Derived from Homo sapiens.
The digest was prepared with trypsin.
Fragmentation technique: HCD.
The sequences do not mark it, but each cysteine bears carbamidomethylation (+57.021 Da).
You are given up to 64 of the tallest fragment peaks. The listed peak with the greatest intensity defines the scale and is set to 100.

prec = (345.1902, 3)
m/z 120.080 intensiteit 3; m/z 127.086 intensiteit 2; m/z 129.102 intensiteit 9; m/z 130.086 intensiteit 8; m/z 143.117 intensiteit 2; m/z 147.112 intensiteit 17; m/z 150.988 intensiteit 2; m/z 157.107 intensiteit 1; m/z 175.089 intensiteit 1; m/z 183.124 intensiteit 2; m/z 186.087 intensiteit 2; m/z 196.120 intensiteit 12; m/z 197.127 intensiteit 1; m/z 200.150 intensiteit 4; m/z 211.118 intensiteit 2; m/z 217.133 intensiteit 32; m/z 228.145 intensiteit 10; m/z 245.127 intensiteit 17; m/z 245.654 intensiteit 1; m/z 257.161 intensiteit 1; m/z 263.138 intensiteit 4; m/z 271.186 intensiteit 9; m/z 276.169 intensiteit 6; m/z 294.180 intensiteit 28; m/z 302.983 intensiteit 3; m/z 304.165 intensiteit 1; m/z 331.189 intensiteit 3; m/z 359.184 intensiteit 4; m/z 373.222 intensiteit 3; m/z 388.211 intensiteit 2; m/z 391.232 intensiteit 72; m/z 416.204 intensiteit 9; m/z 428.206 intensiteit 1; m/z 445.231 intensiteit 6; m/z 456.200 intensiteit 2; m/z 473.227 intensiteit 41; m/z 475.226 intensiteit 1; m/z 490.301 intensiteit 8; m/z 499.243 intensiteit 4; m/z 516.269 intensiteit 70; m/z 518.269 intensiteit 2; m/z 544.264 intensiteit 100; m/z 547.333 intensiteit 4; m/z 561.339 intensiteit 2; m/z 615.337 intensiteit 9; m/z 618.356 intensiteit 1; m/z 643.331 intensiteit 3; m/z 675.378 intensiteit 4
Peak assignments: y1 (147.112), y2 (294.180), y3 (391.232), y3++ (196.120), y4 (490.301), y4++ (245.654), y5 (561.339), y6 (618.356), y7 (675.378), b2 (228.145), b3 (359.184), b4 (416.204), b5 (473.227), b6 (544.264), b7 (643.331), y1-H2O (129.102), y1-NH3 (130.086), y2-H2O (276.169), y3-H2O (373.222), b2-NH3 (211.118), b5-NH3 (456.200), a2 (200.150), a3 (331.189), a4 (388.211), a5 (445.231), a6 (516.269), a7 (615.337), int GGA (186.087), int VP (197.127), int PF-CO (217.133), int PF (245.127), F immonium (120.080)
ID: RAMGGAVPFK
Match confidence: 0.99
Measured neutral mass: 1032.549 Da; Residues whose order the peaks leave open: R1-A2